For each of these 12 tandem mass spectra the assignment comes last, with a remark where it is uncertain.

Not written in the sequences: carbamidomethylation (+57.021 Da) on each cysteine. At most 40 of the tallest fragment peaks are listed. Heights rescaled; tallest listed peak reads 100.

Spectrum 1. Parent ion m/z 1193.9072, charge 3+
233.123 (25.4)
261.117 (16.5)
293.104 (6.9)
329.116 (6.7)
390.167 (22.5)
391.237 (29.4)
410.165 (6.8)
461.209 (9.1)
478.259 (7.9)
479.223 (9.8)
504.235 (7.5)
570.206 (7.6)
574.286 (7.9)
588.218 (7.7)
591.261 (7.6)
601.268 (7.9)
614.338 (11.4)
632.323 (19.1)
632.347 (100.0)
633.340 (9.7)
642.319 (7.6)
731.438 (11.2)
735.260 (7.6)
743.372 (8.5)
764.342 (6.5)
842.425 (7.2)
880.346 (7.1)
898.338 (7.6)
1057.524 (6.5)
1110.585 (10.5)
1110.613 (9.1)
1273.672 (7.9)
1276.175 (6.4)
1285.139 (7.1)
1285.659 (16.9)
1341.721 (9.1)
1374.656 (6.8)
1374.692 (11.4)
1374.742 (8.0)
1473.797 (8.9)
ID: DGSCSVEYIPYEAGTYSLNVTYGGHQVPGSPFK - 90%
Precursor error: +19.5 ppm
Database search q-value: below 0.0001
Measured neutral mass: 3578.700 Da
Marked peaks: [(390.167, "internal-PYE"), (391.237, "y3"), (461.209, "internal-PYEA"), (478.259, "y4"), (588.218, "b6-H2O"), (614.338, "y6-H2O"), (632.347, "y6"), (735.260, "b7"), (842.425, "y8-NH3"), (898.338, "b8"), (1110.585, "y11"), (1285.139, "y24 2+"), (1374.692, "y13")]

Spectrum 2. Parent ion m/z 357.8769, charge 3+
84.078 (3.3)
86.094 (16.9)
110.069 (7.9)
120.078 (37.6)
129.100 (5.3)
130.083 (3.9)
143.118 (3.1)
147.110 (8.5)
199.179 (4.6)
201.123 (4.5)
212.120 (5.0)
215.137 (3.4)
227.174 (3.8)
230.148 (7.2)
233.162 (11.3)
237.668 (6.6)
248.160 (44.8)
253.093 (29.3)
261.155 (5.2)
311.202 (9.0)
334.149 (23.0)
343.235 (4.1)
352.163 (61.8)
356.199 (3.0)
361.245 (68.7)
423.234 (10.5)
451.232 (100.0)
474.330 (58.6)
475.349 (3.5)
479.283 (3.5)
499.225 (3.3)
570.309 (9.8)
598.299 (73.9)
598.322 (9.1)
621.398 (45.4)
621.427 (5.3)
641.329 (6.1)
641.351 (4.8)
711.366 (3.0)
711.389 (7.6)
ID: HDVVFLITK - 99%
Precursor error: -3.3 ppm
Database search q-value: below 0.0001
Measured neutral mass: 1070.609 Da
Marked peaks: [(86.094, "Imm-L/I"), (110.069, "Imm-H"), (120.078, "Imm-F"), (199.179, "internal-LI-CO"), (215.137, "internal-IT"), (227.174, "internal-LI"), (230.148, "y2-H2O"), (237.668, "y4 2+"), (248.160, "y2"), (253.093, "b2"), (311.202, "y5 2+"), (334.149, "b3-H2O"), (343.235, "y3-H2O"), (352.163, "b3"), (356.199, "b6 2+"), (361.245, "y3"), (423.234, "a4"), (451.232, "b4"), (474.330, "y4"), (570.309, "a5"), (598.299, "b5"), (621.398, "y5"), (711.389, "b6")]

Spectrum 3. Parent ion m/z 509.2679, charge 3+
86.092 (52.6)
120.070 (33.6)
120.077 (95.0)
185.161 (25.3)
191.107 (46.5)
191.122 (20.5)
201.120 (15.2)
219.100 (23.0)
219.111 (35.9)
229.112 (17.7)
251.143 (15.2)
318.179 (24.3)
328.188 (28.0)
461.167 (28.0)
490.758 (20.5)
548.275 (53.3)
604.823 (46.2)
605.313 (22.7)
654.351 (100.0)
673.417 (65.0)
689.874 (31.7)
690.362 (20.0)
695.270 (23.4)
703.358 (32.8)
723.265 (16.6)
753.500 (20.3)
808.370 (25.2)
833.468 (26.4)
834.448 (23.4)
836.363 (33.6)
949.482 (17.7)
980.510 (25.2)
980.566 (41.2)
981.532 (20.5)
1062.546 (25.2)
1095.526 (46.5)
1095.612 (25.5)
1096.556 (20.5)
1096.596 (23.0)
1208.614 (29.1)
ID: FAVLDFCYHLLK - 90%
Precursor error: +1.3 ppm
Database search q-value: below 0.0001
Measured neutral mass: 1524.782 Da
Marked peaks: [(191.122, "a2"), (219.111, "b2"), (318.179, "b3"), (328.188, "internal-VLD"), (490.758, "y7 2+"), (548.275, "y8 2+"), (604.823, "y9 2+"), (654.351, "y10 2+"), (673.417, "y5"), (689.874, "y11 2+"), (980.510, "y7"), (1095.526, "y8"), (1208.614, "y9")]

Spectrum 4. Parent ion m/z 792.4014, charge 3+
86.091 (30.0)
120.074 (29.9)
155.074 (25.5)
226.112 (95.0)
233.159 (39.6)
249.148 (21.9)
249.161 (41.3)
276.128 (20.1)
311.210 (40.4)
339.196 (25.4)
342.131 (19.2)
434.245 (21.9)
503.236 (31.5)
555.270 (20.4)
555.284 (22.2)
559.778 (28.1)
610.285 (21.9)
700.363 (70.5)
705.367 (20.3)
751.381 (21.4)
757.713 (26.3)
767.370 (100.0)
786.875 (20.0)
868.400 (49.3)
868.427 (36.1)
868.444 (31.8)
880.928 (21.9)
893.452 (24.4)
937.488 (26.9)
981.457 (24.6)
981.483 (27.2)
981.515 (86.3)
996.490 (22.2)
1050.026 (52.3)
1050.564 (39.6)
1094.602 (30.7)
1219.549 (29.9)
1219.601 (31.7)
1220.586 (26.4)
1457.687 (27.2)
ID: YLPGAITSPDEHILTPDSSFSK - 90%
Precursor error: +5.5 ppm
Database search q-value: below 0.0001
Measured neutral mass: 2374.182 Da
Marked peaks: [(226.112, "y4-NH3 2+"), (249.161, "a2"), (342.131, "internal-PDE"), (555.284, "y5"), (705.367, "internal-PDEHIL"), (767.370, "y7"), (786.875, "y14 2+"), (868.400, "y8"), (880.928, "y16 2+"), (981.483, "y9"), (1050.026, "y20 2+"), (1094.602, "y10"), (1457.687, "y13-H2O")]

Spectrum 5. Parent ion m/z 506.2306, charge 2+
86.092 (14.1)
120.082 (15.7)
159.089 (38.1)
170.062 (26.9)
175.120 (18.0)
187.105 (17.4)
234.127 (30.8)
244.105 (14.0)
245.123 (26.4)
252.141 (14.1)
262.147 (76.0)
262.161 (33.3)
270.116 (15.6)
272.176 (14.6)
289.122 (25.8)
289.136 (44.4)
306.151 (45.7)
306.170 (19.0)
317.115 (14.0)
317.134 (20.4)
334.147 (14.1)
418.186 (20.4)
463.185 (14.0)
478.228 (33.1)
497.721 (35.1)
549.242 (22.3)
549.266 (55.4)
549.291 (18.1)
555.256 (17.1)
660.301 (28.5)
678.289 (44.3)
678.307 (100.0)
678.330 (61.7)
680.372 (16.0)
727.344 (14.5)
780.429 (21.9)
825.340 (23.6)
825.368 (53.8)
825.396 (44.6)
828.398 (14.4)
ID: WFEATDSR - 99%
Precursor error: +0.9 ppm
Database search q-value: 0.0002
Measured neutral mass: 1010.447 Da
Marked peaks: [(120.082, "Imm-F"), (159.089, "Imm-W"), (175.120, "y1"), (245.123, "y2-NH3"), (262.147, "y2"), (478.228, "y4"), (497.721, "p-NH3 2+"), (549.266, "y5"), (660.301, "y6-H2O"), (678.307, "y6"), (825.368, "y7")]

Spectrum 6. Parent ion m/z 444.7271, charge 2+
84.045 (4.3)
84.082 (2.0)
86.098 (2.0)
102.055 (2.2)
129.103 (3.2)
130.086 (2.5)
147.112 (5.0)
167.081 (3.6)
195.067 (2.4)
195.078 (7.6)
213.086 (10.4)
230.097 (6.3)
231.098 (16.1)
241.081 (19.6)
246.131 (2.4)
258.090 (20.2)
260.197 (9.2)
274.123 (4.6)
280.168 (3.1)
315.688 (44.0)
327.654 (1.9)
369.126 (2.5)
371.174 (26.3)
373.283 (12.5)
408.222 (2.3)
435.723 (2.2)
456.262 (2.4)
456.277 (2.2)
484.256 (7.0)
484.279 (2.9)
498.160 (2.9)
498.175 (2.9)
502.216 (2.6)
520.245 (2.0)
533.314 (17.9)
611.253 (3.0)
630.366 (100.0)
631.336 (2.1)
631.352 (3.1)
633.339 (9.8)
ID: EEPCLLK - 99%
Precursor error: -2.9 ppm
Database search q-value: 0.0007
Measured neutral mass: 887.440 Da
Marked peaks: [(84.045, "Imm-E-H2O"), (84.082, "Imm-K-NH3"), (86.098, "Imm-L/I"), (102.055, "a1"), (129.103, "y1-H2O"), (130.086, "y1-NH3"), (147.112, "y1"), (230.097, "internal-PC-CO"), (231.098, "a2"), (241.081, "b2-H2O"), (258.090, "internal-PC"), (260.197, "y2"), (274.123, "internal-CL"), (315.688, "y5 2+"), (371.174, "internal-PCL"), (373.283, "y3"), (435.723, "p-H2O 2+"), (533.314, "y4"), (611.253, "b5-H2O"), (630.366, "y5")]

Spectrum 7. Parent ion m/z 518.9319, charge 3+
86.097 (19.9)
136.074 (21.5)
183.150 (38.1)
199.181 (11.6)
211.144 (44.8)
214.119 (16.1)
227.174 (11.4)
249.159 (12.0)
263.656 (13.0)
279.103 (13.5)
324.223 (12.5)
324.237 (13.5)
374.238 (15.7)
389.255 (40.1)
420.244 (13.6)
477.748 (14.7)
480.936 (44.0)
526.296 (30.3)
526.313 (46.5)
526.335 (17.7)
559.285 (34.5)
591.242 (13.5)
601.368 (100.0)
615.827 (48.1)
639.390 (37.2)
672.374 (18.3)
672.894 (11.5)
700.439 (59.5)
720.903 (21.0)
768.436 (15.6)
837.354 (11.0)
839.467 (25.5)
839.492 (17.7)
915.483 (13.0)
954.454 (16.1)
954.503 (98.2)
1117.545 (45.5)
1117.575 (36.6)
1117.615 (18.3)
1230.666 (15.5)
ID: VNFDDYTVNLGGLK - 90%
Precursor error: +0.8 ppm
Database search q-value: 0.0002
Measured neutral mass: 1553.774 Da
Marked peaks: [(86.097, "Imm-L/I"), (136.074, "Imm-Y"), (214.119, "b2"), (374.238, "y4"), (591.242, "b5"), (601.368, "y6"), (700.439, "y7")]

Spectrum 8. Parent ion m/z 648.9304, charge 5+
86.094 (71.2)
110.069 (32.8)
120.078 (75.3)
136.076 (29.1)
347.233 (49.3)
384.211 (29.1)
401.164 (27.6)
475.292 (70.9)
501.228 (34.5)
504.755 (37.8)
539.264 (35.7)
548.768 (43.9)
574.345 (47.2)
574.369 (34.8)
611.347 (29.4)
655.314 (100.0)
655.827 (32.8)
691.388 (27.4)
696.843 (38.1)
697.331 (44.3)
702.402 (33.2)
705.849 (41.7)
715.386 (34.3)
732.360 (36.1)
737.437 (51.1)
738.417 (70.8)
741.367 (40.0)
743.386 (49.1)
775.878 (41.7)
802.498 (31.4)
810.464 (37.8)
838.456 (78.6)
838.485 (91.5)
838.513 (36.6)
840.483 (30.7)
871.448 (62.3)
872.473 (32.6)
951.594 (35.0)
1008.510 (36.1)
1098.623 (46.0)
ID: SRQELEQHSVDTASTSDAVTFITYVQSLK - 90%
Precursor error: +6.5 ppm
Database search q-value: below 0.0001
Measured neutral mass: 3239.616 Da
Marked peaks: [(86.094, "Imm-L/I"), (110.069, "Imm-H"), (136.076, "Imm-Y"), (347.233, "y3"), (475.292, "y4"), (504.755, "b8 2+"), (539.264, "b9-H2O 2+"), (574.345, "y5"), (655.314, "b11 2+"), (696.843, "b12-H2O 2+"), (697.331, "b12-NH3 2+"), (705.849, "b12 2+"), (732.360, "b13-H2O 2+"), (737.437, "y6"), (741.367, "b13 2+"), (743.386, "b6"), (775.878, "b14-H2O 2+"), (838.456, "y7"), (871.448, "y16-H2O 2+"), (1008.510, "b8"), (1098.623, "y9")]

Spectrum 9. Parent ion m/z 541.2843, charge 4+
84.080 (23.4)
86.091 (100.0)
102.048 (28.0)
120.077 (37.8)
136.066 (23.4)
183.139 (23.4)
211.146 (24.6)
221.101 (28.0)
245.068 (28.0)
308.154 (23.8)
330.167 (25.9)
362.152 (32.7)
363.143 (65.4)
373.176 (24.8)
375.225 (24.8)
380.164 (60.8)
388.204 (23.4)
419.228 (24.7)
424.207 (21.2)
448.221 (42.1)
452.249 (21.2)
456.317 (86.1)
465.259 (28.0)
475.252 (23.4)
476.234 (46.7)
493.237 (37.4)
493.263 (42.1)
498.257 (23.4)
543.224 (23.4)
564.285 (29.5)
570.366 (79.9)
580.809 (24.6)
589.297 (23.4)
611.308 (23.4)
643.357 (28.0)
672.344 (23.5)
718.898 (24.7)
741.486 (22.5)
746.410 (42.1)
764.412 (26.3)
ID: QHNILASVGEDEEGINPLVK - 60%
Measured neutral mass: 2161.108 Da
Marked peaks: [(84.080, "Imm-K-NH3"), (362.152, "b3-H2O"), (363.143, "b3-NH3"), (380.164, "b3"), (456.317, "y4"), (476.234, "b4-NH3"), (570.366, "y5"), (764.412, "b7")]

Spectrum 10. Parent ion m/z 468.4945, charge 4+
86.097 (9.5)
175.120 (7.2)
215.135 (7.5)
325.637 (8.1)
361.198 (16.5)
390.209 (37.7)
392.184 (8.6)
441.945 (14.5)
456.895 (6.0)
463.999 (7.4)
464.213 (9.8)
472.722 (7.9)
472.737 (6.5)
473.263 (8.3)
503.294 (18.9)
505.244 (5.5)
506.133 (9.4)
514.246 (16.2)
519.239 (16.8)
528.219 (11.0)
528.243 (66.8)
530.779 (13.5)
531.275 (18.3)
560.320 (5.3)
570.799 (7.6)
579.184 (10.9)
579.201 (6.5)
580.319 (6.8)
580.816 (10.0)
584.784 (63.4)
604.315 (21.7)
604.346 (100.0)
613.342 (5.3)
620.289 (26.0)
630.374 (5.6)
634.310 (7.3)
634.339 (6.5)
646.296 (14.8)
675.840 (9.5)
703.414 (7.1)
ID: RLCTDHGSQLVTITNR - 99%
Precursor error: +0.5 ppm
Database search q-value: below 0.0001
Measured neutral mass: 1869.949 Da
Marked peaks: [(86.097, "Imm-L/I"), (175.120, "y1"), (390.209, "y3"), (392.184, "b6 2+"), (456.895, "b12 3+"), (463.999, "p-H2O 4+"), (464.213, "b8 2+"), (503.294, "y4"), (514.246, "b4-NH3"), (519.239, "b9-H2O 2+"), (528.243, "b9 2+"), (531.275, "b4"), (584.784, "b10 2+"), (604.346, "y5"), (613.342, "y11 2+"), (634.310, "b11 2+"), (646.296, "b5"), (675.840, "b12-H2O 2+"), (703.414, "y6")]

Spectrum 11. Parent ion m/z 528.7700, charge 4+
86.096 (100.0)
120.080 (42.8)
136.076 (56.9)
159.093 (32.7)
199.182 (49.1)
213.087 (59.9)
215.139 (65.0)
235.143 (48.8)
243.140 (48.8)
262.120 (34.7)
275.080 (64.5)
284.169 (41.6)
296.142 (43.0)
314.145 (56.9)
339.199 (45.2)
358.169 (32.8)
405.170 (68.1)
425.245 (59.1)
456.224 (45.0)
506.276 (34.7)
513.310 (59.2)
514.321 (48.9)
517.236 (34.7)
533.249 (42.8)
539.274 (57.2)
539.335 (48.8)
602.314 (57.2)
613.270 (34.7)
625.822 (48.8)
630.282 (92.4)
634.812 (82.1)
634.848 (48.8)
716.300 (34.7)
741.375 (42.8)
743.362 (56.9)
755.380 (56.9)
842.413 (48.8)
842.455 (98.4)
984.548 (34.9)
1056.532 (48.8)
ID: LEICNLTPDTLTSDTYKK - 90%
Precursor error: +2.5 ppm
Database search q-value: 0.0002
Measured neutral mass: 2111.051 Da
Marked peaks: [(86.096, "Imm-L/I"), (630.282, "b5"), (634.812, "y11 2+"), (743.362, "b6"), (842.413, "y7"), (1056.532, "y9")]

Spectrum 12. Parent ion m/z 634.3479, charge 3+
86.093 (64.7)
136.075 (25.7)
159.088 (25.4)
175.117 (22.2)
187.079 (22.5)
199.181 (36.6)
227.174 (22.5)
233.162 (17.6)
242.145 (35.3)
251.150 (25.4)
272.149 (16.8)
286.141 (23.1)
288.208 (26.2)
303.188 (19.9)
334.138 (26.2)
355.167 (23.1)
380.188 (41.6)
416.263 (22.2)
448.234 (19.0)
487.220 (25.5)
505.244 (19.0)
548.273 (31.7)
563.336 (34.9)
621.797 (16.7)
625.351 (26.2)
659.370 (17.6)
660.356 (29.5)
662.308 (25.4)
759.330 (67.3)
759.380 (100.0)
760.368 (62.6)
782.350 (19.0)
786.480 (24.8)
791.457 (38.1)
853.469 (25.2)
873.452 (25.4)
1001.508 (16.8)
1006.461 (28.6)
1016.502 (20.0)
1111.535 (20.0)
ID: LHEEHINAGRTVQQLR - 65%; LIVDAFLQQLPNCVNR via the M+1 peak - 5%
Measured neutral mass: 1900.022 Da
Marked peaks, taking the likeliest candidate: [(175.117, "y1"), (251.150, "b2"), (288.208, "y2"), (380.188, "b3"), (416.263, "y3"), (759.380, "b6")]

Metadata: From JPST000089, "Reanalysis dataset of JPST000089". This sample is of Homo sapiens origin. Enzymatic digestion was performed using trypsin. Analysis was carried out on TripleTOF 5600.